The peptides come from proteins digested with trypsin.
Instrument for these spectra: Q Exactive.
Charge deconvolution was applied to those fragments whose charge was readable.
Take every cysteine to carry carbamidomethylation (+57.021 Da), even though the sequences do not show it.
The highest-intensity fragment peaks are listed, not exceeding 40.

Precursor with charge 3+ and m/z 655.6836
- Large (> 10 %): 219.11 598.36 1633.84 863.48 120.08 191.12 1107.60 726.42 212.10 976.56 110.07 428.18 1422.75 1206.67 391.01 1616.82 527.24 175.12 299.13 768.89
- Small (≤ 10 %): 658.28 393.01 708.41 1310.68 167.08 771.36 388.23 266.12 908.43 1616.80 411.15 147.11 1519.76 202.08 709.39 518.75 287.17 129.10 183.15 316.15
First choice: FALPNSEVMIHQPLGGVR
Reliability: 99%
Share of listed intensity explained: 89% | Bond coverage: 12 of 17 | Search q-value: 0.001 | Order taken from the database: F1-A2, S6-E7, P13-L14, G15-V17
Ions assigned:
- 175.12: y1
- 388.23: y4
- 598.36: y6
- 726.42: y7
- 863.48: y8
- 976.56: y9
- 1107.60: y10
- 1206.67: y11
- 1422.75: y13
- 768.89: y14²⁺
- 1633.84: y15
- 219.11: b2
- 709.39: y7-NH3
- 1519.76: y14-NH3
- 1616.82: b15-H2O
- 191.12: a2
- 202.08: int(NS)
- 212.10: int(PN)
- 266.12: int(HQ)
- 299.13: int(PNS)
- 316.15: int(SEV)
- 428.18: int(PNSE)
- 527.24: int(PNSEV)
- 658.28: int(PNSEVM)
- 110.07: imm H
- 120.08: imm F